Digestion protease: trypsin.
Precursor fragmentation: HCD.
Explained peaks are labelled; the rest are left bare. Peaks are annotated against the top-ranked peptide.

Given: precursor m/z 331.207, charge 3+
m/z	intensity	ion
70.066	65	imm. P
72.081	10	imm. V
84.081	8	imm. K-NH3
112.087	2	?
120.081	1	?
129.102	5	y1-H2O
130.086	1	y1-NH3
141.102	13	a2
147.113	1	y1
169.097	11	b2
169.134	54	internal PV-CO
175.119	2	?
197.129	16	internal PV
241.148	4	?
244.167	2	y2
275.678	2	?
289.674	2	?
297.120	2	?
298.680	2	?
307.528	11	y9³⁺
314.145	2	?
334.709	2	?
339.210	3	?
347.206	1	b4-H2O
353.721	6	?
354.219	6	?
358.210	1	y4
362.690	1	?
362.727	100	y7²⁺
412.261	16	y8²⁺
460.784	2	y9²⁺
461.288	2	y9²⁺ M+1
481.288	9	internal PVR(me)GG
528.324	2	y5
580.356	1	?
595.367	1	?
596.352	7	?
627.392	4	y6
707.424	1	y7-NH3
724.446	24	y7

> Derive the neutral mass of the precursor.
990.599 Da = 3 × (m/z − 1.00728).

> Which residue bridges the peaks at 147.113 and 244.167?
gap=97.054; residue=proline (P); residue mass=97.053

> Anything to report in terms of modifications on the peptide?
Reportable modification: yes; methylation on R6.

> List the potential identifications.
APVPVR(me)GGPK (99%)